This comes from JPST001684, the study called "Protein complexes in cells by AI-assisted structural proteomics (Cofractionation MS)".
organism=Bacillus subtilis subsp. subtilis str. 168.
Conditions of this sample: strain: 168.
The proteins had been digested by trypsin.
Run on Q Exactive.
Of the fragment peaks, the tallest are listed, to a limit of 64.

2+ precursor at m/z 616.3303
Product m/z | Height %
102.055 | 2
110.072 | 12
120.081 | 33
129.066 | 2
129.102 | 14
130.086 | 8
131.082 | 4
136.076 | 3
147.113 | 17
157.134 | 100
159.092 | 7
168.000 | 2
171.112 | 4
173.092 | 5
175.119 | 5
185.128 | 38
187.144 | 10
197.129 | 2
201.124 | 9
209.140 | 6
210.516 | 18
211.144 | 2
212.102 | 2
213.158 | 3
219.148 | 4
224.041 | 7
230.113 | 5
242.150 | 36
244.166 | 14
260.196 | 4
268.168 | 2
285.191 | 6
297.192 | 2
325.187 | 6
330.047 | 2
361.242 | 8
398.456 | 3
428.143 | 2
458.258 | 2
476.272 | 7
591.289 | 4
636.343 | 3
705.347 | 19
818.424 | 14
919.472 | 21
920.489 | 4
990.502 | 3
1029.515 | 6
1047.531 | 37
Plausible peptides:
- ALGATINDDTIK (99%)
PTMs: none
Formula: C52H90N14O20
Bond coverage: 9 of 11
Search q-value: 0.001
Protein match: Leucine dehydrogenase (yqiT, P54531)
Species: Bacillus subtilis
Specificity: one end was not made by the enzyme
Peak assignments: 129.066: internal-GA; 129.102: y1-H2O; 130.086: y1-NH3; 147.113: y1; 157.134: a2; 171.112: internal-LG; 173.092: internal-AT; 185.128: b2; 212.102: internal-GAT-H2O; 230.113: internal-GAT; 242.150: b3; 260.196: y2; 361.242: y3; 458.258: y4-H2O; 476.272: y4; 705.347: y6; 818.424: y7; 919.472: y8; 990.502: y9; 1029.515: y10-H2O; 1047.531: y10